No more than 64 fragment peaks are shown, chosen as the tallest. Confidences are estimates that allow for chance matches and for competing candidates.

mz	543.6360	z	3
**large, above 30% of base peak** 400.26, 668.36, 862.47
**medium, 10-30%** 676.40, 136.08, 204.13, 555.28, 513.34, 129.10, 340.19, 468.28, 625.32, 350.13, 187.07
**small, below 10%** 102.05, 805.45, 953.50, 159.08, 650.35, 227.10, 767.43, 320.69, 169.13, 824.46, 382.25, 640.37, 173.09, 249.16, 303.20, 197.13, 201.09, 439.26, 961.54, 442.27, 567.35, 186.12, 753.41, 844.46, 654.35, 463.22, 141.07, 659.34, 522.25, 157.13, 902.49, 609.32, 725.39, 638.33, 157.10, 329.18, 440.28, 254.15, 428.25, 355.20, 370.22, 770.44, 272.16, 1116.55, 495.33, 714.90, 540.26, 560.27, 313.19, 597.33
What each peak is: 204.13 (y2), 303.20 (y3), 400.26 (y4), 513.34 (y5), 676.40 (y6), 805.45 (y7), 862.47 (y8), 961.54 (y9), 714.90 (y13++), 201.09 (b2), 329.18 (b3), 555.28 (b5), 668.36 (b6), 767.43 (b7), 824.46 (b8), 953.50 (b9), 1116.55 (b10), 129.10 (y1-H2O), 186.12 (y2-H2O), 382.25 (y4-H2O), 844.46 (y8-H2O), 650.35 (b6-H2O), 173.09 (a2), 640.37 (a6), 157.10 (int(VG)), 159.08 (int(GE-CO)), 169.13 (int(PV-CO)), 187.07 (int(GE)), 197.13 (int(PV)), 227.10 (int(PE)), 254.15 (int(PVG)), 340.19 (int(PEI)), 350.13 (int(GEY)), 355.20 (int(EKP)), 439.26 (int(PEIV)), 463.22 (int(GEYL)), 468.28 (int(KPEI)), 625.32 (int(PEIVGE)), 102.05 (imm. E), 136.08 (imm. Y)
Rank 1: AEKPEIVGEYLPVGK
Confidence in the match: 99%
Mods: none | Monoisotopic mass: 1627.8821 Da | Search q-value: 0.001 | Protein: Uncharacterized protein (Amuc_0476, B2UNU4) | Organism: Akkermansia muciniphila | Neutral mass: 1627.886 Da | Peptide ends: one end was not made by the enzyme

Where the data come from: Sampled organism(s): Akkermansia muciniphila ATCC BAA-835. Recorded for this sample: strain: MucT (ATCC BAA-835); material: cells; medium: basal medium; treatment: vehicle control; time: 21 h. The proteins were cleaved with trypsin. MS/MS on Orbitrap Exploris 480, fragmentation by HCD.